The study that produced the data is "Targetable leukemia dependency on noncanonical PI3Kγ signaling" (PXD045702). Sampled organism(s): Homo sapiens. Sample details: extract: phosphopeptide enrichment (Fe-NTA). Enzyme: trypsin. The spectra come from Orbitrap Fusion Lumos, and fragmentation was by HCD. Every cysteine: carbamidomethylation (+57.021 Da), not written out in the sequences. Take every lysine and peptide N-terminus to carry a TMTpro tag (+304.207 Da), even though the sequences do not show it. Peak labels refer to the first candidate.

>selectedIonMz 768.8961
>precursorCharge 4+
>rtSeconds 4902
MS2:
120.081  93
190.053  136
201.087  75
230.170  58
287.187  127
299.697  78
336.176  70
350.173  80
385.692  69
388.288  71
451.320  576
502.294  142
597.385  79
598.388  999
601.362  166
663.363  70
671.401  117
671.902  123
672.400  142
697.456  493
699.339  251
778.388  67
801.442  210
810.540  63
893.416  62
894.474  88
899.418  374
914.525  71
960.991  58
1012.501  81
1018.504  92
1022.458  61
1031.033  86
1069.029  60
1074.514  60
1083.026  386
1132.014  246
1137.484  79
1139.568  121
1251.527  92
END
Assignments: 451.32 (y_1+ +K), 598.39 (y_2+ +F), 299.70 (y_2++), 697.46 (y_3+ +V), 810.54 (y_4+ +I), 1031.03 (y_12++), 699.34 (b_3+ +S(+79.97)QV), 899.42 (b_5+ +AE), 1012.50 (b_6+ +L), 1132.01 (b_14++), 502.29 (b_2-H3PO4+), 601.36 (b_3-H3PO4+), 672.40 (b_4-H3PO4+), 801.44 (b_5-H3PO4+), 914.53 (b_6-H3PO4+), 960.99 (b_12-H3PO4++), 1018.50 (b_13-H3PO4++), 1083.03 (b_14-H3PO4++), 1139.57 (b_15-H3PO4++), 201.09 (int. AE), 663.36 (int. DDK), 778.39 (int. DDDK), 120.08 (F immonium)
Assignment: S(+79.97)QVAELNDDDKDDEIVFK (prob. 0.99)
PTMs: phosphorylation on S1; Molecular formula: C112[13C]21H214N25[15N]6O48P; Calculated monoisotopic mass: 3071.5522 Da; Error: +1.0 ppm; Protein's organism: Homo sapiens; Observed mass: 3071.555 Da